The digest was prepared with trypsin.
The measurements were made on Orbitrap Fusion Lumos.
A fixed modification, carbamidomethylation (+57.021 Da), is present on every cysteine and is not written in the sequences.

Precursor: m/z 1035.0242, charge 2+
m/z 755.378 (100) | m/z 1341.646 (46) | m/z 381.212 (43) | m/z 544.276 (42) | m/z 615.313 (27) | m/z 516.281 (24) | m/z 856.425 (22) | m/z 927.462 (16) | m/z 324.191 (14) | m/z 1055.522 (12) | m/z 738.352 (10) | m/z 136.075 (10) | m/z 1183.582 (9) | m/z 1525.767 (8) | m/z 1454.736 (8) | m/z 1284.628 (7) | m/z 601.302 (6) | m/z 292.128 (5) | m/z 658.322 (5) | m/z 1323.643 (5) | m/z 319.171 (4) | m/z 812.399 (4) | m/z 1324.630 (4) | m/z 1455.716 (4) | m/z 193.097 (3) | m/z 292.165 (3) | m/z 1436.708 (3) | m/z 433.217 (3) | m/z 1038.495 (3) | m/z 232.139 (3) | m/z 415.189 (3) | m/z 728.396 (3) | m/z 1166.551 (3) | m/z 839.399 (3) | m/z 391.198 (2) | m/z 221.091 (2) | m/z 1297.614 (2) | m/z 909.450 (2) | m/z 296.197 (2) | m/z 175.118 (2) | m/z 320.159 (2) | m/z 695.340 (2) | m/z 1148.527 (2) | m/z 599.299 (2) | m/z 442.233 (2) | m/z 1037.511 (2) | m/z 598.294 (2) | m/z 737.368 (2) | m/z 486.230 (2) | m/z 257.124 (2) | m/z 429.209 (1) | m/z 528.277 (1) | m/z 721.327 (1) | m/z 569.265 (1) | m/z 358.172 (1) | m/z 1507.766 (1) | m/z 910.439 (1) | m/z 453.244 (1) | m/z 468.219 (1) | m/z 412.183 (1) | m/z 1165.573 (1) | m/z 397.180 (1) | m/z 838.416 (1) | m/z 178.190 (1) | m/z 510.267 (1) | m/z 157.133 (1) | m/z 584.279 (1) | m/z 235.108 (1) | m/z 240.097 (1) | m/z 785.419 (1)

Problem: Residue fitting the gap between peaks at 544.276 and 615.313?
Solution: Gap of 71.037 observed, consistent with residue mass 71.037 for alanine (A).

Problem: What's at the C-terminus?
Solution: That is arginine (R).

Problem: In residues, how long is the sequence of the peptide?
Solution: A total of 21 residues.

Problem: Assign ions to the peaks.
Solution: 175.118 = y1; 232.139 = y2; 319.171 = y3; 433.217 = y4; 601.302 = y6; 658.322 = y7; 755.378 = y8; 856.425 = y9; 927.462 = y10; 1055.522 = y11; 1183.582 = y12; 1284.628 = y13; 1341.646 = y14; 1454.736 = y15; 1525.767 = y16; 324.191 = b3; 381.212 = b4; 544.276 = b5; 615.313 = b6; 728.396 = b7; 785.419 = b8; 584.279 = y6-NH3; 737.368 = y8-H2O; 738.352 = y8-NH3; 838.416 = y9-H2O; 839.399 = y9-NH3; 909.450 = y10-H2O; 910.439 = y10-NH3; 1037.511 = y11-H2O; 1038.495 = y11-NH3; 1165.573 = y12-H2O; 1166.551 = y12-NH3; 1323.643 = y14-H2O; 1324.630 = y14-NH3; 1507.766 = y16-H2O; 296.197 = a3; 516.281 = a5; 193.097 = int. GY-CO; 221.091 = int. GY; 235.108 = int. YA; 257.124 = int. QQ; 292.128 = int. GYA; 320.159 = int. VGY; 358.172 = int. TQQ; 391.198 = int. VGYA; 429.209 = int. TQQA; 136.075 = immonium Y

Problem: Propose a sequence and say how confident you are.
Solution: (pyro)-QIVGYAIGTQQATPGPANSGR 99%

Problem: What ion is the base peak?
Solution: That peak, m/z 755.378, is y8: the last 8 residues (PGPANSGR), charge 1+.

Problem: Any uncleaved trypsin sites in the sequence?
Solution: No missed sites.

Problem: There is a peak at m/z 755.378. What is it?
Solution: The ion observed at m/z 755.378 is y8. It represents the last 8 residues (PGPANSGR), charge 1+.

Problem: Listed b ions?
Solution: b3, b4, b5, b6, b7 and b8.